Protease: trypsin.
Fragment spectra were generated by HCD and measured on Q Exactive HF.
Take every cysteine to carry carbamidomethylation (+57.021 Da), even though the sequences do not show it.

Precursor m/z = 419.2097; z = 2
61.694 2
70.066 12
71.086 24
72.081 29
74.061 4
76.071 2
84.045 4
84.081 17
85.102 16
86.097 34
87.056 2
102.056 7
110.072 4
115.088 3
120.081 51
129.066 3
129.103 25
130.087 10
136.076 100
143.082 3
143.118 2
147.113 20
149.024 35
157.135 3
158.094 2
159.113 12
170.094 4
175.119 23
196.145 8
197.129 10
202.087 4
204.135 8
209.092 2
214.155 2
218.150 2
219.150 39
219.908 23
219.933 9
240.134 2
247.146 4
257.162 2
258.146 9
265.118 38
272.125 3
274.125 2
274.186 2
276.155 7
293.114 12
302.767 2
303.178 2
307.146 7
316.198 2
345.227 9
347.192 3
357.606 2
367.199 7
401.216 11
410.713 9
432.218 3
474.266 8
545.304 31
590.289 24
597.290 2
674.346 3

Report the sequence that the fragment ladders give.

The precursor at m/z 419.2097, charge 2+, has a neutral mass of 836.405 Da.

The y series is read from the C-terminus and starts from water plus a proton (19.018):
y1 175.119: +156.101 = R
y2 274.186: +99.067 = V
y3 345.227: +71.041 = A
y4 474.266: +129.039 = E
y5 545.304: +71.038 = A
y6 674.346: +129.042 = E
From the last y ion to the intact peptide (MH+): 163.07 = Y

The matched sequence, YEAEAVR, has a theoretical mass of 836.403 Da.

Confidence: secure, 99%
Assigned peaks: 72.081 -> V immonium, 84.045 -> E-H2O immonium, 102.056 -> E immonium, 136.076 -> Y immonium, 158.094 -> y1-NH3, 175.119 -> y1, 257.162 -> y2-NH3, 265.118 -> a2, 272.125 -> AEA internal, 274.186 -> y2, 293.114 -> b2, 345.227 -> y3, 474.266 -> y4, 545.304 -> y5, 674.346 -> y6